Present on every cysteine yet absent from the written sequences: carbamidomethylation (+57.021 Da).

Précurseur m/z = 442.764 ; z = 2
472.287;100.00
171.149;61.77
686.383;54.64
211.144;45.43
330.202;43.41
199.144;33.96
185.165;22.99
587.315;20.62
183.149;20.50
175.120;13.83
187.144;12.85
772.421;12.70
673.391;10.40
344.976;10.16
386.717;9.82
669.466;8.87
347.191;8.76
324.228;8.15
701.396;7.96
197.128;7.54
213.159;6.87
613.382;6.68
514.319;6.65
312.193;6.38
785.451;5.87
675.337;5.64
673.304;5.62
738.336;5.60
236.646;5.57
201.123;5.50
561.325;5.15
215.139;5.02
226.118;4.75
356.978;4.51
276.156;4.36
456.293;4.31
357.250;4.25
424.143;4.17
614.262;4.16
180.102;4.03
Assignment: VVVDPVTR
Conf.: 0.99
Monoisotopic mass: 883.5127 Da | Share of listed intensity explained: 50% | Cleavages seen: 5 of 7 | Neutral mass: 883.513 Da
Interpreted peaks:
a2+ 171.149
y1+ 175.120
internal PV 197.128
b2+ 199.144
internal VT 201.123
y4++ 236.646
y4+ 472.287
y5+ 587.315
y6+ 686.383
y7+ 785.451

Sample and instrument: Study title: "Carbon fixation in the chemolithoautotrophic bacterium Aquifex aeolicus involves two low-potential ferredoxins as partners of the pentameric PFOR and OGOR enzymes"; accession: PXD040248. Sample organism: Aquifex aeolicus. Recorded for this sample: strain: VF5; material: cells; medium: SME mineral medium with thiosulfate under H2/CO2; time: late exponential phase; extract: total protein extract (5% SDS), S-Trap digestion. Digestion protease: trypsin. MS2 spectra: HCD, acquired on Q Exactive.